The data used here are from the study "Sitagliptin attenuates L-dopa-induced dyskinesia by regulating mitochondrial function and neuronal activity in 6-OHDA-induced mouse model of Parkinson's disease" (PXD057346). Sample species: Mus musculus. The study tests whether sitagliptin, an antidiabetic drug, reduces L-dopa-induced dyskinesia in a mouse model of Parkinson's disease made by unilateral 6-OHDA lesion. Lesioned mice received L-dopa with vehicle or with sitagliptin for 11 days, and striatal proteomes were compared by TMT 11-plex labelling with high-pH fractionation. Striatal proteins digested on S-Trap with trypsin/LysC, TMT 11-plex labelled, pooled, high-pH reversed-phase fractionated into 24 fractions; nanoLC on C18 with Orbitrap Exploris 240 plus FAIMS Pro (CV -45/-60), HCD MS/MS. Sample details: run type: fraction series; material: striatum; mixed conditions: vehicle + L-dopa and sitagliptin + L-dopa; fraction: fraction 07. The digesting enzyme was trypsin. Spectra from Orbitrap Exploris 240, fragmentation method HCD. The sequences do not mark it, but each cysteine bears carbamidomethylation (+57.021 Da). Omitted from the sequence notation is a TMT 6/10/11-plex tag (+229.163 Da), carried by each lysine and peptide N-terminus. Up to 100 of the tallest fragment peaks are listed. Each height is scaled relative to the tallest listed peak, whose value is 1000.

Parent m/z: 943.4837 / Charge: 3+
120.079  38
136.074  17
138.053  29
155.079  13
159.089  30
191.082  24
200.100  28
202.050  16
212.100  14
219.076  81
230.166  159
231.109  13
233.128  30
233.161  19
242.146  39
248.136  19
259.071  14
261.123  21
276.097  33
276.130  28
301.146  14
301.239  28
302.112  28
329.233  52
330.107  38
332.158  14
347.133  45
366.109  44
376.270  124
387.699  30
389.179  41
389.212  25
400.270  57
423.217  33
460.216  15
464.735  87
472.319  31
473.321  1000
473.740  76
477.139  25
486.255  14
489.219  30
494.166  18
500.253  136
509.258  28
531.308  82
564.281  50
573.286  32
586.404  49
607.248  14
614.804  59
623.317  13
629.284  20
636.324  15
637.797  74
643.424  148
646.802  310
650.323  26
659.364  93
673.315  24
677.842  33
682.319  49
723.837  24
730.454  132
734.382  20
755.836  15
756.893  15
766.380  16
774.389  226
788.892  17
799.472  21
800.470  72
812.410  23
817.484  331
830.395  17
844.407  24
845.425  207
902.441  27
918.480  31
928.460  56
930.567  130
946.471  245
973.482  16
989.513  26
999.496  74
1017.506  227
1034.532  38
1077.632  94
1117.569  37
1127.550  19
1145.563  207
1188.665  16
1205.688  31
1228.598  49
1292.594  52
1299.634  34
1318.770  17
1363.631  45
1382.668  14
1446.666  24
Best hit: VAMQDATAQM(+15.99)AM(+15.99)LQFISSGLPK (secure)
Formula: C117[13C]8H208N28[15N]2O37S3
Mass error: -14.0 ppm
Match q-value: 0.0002
Protein's organism: Mus musculus
Measured neutral mass: 2827.429 Da
Fragment ions:
- y(1), 376.270
- y(2), 473.321
- y(3), 586.404
- y(4), 643.424
- y(5), 730.454
- y(6), 817.484
- y(7), 930.567
- y(8), 1077.632
- y(9), 1205.688
- y(10), 1318.770
- b(1), 329.233
- b(2), 400.270
- b(3), 531.308
- b(4), 659.364
- b(5), 774.389
- b(6), 845.425
- b(7), 946.471
- b(8), 1017.506
- b(9), 1145.563
- b(10), 1292.594
- b(11), 1363.631
- y(6)-H2O, 799.472
- y(9)-NH3, 1188.665
- b(7)-H2O, 928.460
- b(8)-H2O, 999.496
- b(9)-H2O, 1127.550
- b(10)-CH4SO, 1228.598
- b(11)-CH4SO, 1299.634
- b(12)-CH4SO, 1446.666
- a(1), 301.239
- a(7), 918.480
- a(8), 989.513
- a(9), 1117.569
- int. M(+15.99)A-CO, 191.082
- int. AQ, 200.100
- int. M(+15.99)A, 219.076
- int. M(+15.99)L-CO, 233.128
- int. LQ, 242.146
- int. QF-CO, 248.136
- int. M(+15.99)L, 261.123
- int. QM(+15.99), 276.097
- int. QF, 276.130
- int. TAQ, 301.146
- int. AM(+15.99)L, 332.158
- int. AQM(+15.99), 347.133
- int. M(+15.99)AM(+15.99), 366.109
- int. M(+15.99)LQ, 389.179
- int. LQF, 389.212
- int. AM(+15.99)LQ, 460.216
- int. QM(+15.99)AM(+15.99), 494.166
- F immonium, 120.079
- intact tag, 230.166